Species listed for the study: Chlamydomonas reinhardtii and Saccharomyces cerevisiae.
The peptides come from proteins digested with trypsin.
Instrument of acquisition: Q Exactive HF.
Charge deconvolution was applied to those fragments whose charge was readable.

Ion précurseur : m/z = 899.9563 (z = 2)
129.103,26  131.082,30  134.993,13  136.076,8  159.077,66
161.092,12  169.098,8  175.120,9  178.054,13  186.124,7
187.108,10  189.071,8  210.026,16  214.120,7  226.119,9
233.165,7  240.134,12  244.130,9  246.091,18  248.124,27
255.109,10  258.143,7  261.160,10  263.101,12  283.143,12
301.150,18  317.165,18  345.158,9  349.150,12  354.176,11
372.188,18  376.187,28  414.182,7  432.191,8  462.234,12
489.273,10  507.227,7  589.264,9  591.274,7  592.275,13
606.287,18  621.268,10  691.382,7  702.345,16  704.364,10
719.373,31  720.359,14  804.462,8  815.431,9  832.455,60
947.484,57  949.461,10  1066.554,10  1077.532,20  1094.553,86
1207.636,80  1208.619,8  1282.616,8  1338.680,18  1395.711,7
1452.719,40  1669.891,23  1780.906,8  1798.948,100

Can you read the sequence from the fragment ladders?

The 2+ precursor at m/z 899.9563 corresponds to a neutral mass of 1797.898 Da.

y-ion ladder, read starting at the C-terminus, from H2O plus a proton (19.018):
y2 161.092: +142.074 = a gap consistent with A + A
y3 248.124: +87.032 = S
y 592.275: +344.151 = a gap, not read here
Step from the last y ion to MH+: 1206.63 = a gap, not read here

Reading the b ions from the N-terminus, with a proton (1.007) as the start:
b2 258.143: +257.136 = a gap that fits A + W, or E + K, or R + T (order open)
b 606.287: +348.144 = a gap, not read here
b 719.373: +113.086 = L/I
b 832.455: +113.082 = L/I
b 947.484: +115.029 = D
b 1094.553: +147.069 = F
b 1207.636: +113.083 = L/I
b 1338.680: +131.044 = M
b 1452.719: +114.039 = a gap consistent with N, or G + G

Between the cleavages of b 1452.719 and y 248.124, by the precursor mass: 99.07 = V

Reading, N- to C-terminus: <gap 257.136><gap 348.144>LLDFLM<gap 114.039>VS<gap 142.074> (unresolved stretches are given as masses). Any L could be I.

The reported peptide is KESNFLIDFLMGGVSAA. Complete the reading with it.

KE accounts for the 257.136 gap (calc. 257.138).
SNF accounts for the 348.144 gap (calc. 348.143).
GG accounts for the 114.039 gap (calc. 114.043).
AA accounts for the 142.074 gap (calc. 142.074).
Calculated mass 1797.897 Da; observed 1797.898 Da.

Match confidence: very strong, 99%
Peak assignments: 131.082 (int SA-CO), 159.077 (int SA), 161.092 (y2), 169.098 (int VS-H2O), 187.108 (int VS), 189.071 (int MG), 214.120 (int GGV), 226.119 (int GVS-H2O), 233.165 (int FL-CO), 240.134 (b2-H2O), 244.130 (int GVS), 246.091 (int MGG), 248.124 (y3), 258.143 (b2), 261.160 (int FL), 263.101 (int DF), 301.150 (int GGVS), 345.158 (int MGGV), 349.150 (int SNF), 376.187 (int IDF), 462.234 (int SNFL), 489.273 (int FLID), 507.227 (int DFLM), 589.264 (b5-NH3), 592.275 (y7), 606.287 (b5), 691.382 (a6), 702.345 (b6-NH3), 719.373 (b6), 804.462 (a7), 815.431 (b7-NH3), 832.455 (b7), 947.484 (b8), 1066.554 (a9), 1077.532 (b9-NH3), 1094.553 (b9), 1207.636 (b10), 1338.680 (b11), 1452.719 (b13)